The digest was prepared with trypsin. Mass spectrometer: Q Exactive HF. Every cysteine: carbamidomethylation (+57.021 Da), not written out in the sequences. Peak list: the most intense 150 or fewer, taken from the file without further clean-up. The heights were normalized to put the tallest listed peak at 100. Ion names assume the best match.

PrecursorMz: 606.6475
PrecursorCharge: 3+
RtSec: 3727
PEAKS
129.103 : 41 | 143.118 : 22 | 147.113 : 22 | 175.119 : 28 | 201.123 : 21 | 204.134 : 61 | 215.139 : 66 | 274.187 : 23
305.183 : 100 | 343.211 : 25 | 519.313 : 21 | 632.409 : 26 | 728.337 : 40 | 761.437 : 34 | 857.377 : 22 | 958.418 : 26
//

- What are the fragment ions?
  147.11 (y1), 204.13 (y2), 305.18 (y3), 519.31 (y5), 632.41 (y6), 761.44 (y7), 728.34 (b6), 857.38 (b7), 958.42 (b8), 129.10 (y1-H2O), 201.12 (y4-NH3²⁺), 215.14 (int(LT))

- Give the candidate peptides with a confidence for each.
  NNRIDDETVELTLTGK (prob. 99%)

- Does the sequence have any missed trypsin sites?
  The peptide has 1, after R3.

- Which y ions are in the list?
  y1, y2, y3, y5, y6 and y7.

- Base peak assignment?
  That's y3 at m/z 305.183, in other words the last 3 residues (TGK), charge 1+.